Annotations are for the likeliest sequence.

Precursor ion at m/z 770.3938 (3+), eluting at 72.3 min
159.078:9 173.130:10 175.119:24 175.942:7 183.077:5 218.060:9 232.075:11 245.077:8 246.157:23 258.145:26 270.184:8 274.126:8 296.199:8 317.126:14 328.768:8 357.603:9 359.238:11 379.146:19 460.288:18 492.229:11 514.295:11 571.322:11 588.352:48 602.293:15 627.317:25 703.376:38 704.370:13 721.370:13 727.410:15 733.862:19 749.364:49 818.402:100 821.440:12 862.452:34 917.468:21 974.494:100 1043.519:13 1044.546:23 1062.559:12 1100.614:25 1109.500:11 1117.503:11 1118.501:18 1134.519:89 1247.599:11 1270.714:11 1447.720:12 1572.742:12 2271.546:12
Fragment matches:
  175.119 y1
  246.157 y2
  359.238 y3
  460.288 y4
  588.352 y5
  703.376 y6
  818.402 y7
  917.468 y8
  974.494 y9
  1134.519 y10
  1247.599 y11
  1447.720 y13
  159.078 b2
  258.145 b3
  602.293 b6
  749.364 b7
  862.452 b8
  1062.559 b10
  571.322 y5-NH3
  1117.503 y10-NH3
  1044.546 b10-H2O
  721.370 a7
  218.060 internal C[Carbamidomethyl]G
  232.075 internal C[Carbamidomethyl]A
  270.184 internal GVI
  317.126 internal C[Carbamidomethyl]GV
  379.146 internal C[Carbamidomethyl]AF
  492.229 internal IC[Carbamidomethyl]AF
First choice: TGVIC[Carbamidomethyl]AFILSIC[Carbamidomethyl]GVDDQTIAR
ID confidence: secure, 99%
Modified residues: carbamidomethylation on C5 and carbamidomethylation on C12
Precursor error: +1.7 ppm
Share of listed intensity explained: 75%
Cleavages seen: 16 of 20
Protein: Tyrosine specific protein phosphatases domain-containing protein (FUG_LOCUS251629, A0A2H3GW77)
Location: 161-181
Protein's organism: Gibberella zeae
Residues the ladder does not order: T1-G2, I4-A6, L9-S10

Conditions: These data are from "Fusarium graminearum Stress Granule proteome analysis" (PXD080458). Source species: Fusarium graminearum. The sample: extract: stress granule-enriched fraction. Digested with trypsin. Spectrometer: Q Exactive.